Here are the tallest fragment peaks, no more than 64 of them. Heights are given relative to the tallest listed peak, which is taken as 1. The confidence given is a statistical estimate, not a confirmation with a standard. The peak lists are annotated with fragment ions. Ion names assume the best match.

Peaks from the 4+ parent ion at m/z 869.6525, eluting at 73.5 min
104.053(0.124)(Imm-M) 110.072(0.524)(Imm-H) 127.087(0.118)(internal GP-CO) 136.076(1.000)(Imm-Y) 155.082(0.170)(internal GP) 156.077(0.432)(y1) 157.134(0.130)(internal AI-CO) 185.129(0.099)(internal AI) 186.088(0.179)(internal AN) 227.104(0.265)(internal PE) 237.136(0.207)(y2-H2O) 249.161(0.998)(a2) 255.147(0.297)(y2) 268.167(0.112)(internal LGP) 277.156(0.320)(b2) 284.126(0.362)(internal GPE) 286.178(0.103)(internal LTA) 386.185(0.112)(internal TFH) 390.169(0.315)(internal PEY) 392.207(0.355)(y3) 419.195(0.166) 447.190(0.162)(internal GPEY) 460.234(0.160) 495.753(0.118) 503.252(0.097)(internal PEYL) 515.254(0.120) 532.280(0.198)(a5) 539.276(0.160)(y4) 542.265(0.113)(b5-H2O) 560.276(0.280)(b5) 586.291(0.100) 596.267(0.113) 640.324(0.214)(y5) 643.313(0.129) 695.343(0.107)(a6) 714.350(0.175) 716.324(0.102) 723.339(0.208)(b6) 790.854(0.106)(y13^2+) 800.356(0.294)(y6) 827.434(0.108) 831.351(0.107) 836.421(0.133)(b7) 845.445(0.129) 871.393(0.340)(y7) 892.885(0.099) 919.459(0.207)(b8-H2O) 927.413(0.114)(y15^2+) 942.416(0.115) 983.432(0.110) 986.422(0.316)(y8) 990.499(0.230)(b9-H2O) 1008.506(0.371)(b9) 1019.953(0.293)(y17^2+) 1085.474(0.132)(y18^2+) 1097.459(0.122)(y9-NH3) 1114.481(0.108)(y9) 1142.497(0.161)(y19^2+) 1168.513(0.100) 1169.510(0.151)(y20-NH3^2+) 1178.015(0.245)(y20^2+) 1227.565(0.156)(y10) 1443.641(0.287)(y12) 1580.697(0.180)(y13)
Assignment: YLGPEYLTAIANMGQC[Carbamidomethyl]LHSELQDAC[Carbamidomethyl]TFHVH
Match confidence: almost certain, 99%
PTMs: carbamidomethylation on C16 and carbamidomethylation on C25
Molecular formula: C152H227N41O47S3
Share of listed intensity explained: 86%
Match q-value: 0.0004
Source protein: Inhibitor of carbonic anhydrase isoform X1 (LOC113916746, A0A6J2C7W4)
Protein positions: 670-699
Neutral mass: 3474.581 Da

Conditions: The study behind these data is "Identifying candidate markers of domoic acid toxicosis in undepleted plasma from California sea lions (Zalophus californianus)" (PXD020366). Biological source: Zalophus californianus. Plasma diluted, reduced (DTT), alkylated (chloroacetamide), LysC/trypsin digested, C18 spin-column cleanup; nanoLC C18 65 min gradient on Orbitrap Fusion Lumos, positive mode, data-dependent HCD, high-resolution MS1 and MS2, label-free MS1 quantification. Conditions of this sample: material: plasma, undepleted. Proteolysis: trypsin. Instrument | Orbitrap Fusion Lumos.